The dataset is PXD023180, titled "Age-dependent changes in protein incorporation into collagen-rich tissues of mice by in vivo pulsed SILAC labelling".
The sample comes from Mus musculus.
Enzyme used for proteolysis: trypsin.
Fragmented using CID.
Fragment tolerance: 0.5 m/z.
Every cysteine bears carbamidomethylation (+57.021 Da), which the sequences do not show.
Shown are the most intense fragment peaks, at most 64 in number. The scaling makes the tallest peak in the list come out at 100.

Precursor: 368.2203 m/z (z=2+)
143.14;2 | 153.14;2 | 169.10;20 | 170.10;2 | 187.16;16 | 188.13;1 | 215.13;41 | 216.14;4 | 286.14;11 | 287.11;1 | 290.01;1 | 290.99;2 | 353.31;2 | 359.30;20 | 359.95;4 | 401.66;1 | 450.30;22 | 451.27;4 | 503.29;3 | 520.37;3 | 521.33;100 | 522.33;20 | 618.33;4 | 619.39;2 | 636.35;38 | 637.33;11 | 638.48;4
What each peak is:
y1	153.14
y4	450.30
y5	521.33
y6	636.35
b2	215.13
b3	286.14
y5-H2O	503.29
y6-H2O	618.33
a2	187.16
parent-H2O²⁺	359.30
y4 isotope	451.27
y5 isotope	522.33
y6 isotope	637.33
Candidate: VDAPSLK(+6)
Match confidence: firm, 99%
Elemental formula: C26[13C]6H56N8O11
Calculated monoisotopic mass: 734.4270 Da
Precursor error: -1.3 ppm
Intensity explained: 86%
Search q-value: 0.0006
Species: Mus musculus